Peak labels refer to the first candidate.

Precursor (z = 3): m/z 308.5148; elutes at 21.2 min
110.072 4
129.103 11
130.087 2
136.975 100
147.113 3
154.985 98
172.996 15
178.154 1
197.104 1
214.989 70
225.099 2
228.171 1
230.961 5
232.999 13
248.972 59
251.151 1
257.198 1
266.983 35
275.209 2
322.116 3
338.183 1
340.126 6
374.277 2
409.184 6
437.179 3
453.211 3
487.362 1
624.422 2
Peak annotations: 147.113 is y1+, 275.209 is y2+, 374.277 is y3+, 487.362 is y4+, 624.422 is y5+, 437.179 is b4+, 129.103 is y1-H2O+, 130.087 is y1-NH3+, 257.198 is y2-H2O+, 409.184 is a4+, 110.072 is imm(H)
Hits: {"PDSHIVKK": "90%"}
PTMs: none
Calculated mass: 922.5236 Da
Error: -1.1 ppm
Intensity explained: 8%
Organism: Homo sapiens
Precursor neutral mass: 922.523 Da

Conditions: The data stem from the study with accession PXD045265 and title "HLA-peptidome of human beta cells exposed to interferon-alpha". The biological source of the sample is Homo sapiens. Sample preparation did not include digestion with a protease. Acquisition instrument: Q Exactive HF.